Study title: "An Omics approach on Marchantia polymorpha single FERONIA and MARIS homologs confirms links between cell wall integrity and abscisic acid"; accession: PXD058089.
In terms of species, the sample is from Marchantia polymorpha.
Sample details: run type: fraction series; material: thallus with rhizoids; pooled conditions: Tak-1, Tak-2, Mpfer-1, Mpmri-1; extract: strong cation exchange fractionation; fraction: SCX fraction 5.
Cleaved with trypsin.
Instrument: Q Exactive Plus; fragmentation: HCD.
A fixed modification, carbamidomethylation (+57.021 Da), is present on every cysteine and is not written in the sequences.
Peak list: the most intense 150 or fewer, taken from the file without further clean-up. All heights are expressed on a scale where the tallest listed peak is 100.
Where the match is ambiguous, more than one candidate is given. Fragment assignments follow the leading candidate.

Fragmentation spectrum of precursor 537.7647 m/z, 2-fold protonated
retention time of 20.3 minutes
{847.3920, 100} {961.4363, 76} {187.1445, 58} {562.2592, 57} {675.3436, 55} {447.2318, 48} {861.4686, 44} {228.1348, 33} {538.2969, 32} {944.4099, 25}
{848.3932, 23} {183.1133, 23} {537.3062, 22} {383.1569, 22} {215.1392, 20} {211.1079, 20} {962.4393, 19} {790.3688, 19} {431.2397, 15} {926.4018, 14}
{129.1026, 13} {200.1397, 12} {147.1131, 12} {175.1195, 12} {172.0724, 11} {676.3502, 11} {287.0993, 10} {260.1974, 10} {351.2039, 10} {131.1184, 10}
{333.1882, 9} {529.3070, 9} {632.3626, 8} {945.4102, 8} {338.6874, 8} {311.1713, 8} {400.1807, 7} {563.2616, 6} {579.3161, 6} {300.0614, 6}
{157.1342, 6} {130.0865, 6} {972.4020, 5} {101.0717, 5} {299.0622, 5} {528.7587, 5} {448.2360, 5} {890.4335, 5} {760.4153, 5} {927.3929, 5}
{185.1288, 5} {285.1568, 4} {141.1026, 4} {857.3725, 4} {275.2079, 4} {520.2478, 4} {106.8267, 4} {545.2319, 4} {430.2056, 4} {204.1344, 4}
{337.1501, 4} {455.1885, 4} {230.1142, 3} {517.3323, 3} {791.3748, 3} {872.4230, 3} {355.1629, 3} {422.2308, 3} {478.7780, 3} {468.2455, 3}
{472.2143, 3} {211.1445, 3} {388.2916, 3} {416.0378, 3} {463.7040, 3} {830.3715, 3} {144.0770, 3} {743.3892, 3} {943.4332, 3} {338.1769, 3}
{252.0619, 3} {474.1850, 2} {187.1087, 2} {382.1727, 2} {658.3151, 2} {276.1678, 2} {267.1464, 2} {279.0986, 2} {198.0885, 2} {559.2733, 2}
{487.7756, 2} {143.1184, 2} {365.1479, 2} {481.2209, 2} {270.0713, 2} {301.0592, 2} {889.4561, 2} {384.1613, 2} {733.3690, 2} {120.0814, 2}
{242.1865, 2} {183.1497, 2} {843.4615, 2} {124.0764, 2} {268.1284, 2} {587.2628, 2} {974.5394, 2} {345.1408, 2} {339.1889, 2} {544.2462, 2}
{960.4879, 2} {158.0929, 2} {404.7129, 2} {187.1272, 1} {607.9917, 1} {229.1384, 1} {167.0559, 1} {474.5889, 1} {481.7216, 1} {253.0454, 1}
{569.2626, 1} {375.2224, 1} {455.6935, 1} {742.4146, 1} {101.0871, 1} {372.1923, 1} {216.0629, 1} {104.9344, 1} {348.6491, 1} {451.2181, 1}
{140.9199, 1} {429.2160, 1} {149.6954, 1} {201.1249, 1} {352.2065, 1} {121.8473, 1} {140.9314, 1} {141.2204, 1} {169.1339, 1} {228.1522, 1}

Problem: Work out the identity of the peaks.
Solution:
| m/z | ion |
|---|---|
| 175.1195 | y1 |
| 276.1678 | y2 |
| 333.1882 | y3 |
| 447.2318 | y4 |
| 562.2592 | y5 |
| 675.3436 | y6 |
| 338.1769 | y6²⁺ |
| 790.3688 | y7 |
| 847.3920 | y8 |
| 961.4363 | y9 |
| 481.2209 | y9²⁺ |
| 228.1348 | b2 |
| 285.1568 | b3 |
| 400.1807 | b4 |
| 158.0929 | y1-NH3 |
| 430.2056 | y4-NH3 |
| 544.2462 | y5-H2O |
| 545.2319 | y5-NH3 |
| 658.3151 | y6-NH3 |
| 830.3715 | y8-NH3 |
| 943.4332 | y9-H2O |
| 944.4099 | y9-NH3 |
| 472.2143 | y9-H2O²⁺ |
| 211.1079 | b2-NH3 |
| 267.1464 | b3-H2O |
| 268.1284 | b3-NH3 |
| 382.1727 | b4-H2O |
| 383.1569 | b4-NH3 |
| 200.1397 | a2 |
| 528.7587 | parent-H2O²⁺ |
| 144.0770 | int. NG-CO |
| 172.0724 | int. NG |
| 287.0993 | int. NGD |
| 229.1384 | b2 isotope |
| 384.1613 | b4-NH3 isotope |
| 448.2360 | y4 isotope |
| 481.7216 | y9²⁺ isotope |
| 563.2616 | y5 isotope |
| 676.3502 | y6 isotope |
| 791.3748 | y7 isotope |
| 848.3932 | y8 isotope |
| 945.4102 | y9-NH3 isotope |
| 962.4393 | y9 isotope |

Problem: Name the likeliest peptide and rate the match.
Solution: INGDIDNGTR, near certain, 99%
Likely also present: TLTQDELKK, charge 2, m/z 538.31; its peaks: y1 147.1131, b2 215.1392, y2 275.2079, y3 388.2916, y4 517.3323, b5 559.2733, y5 632.3626, y7 861.4686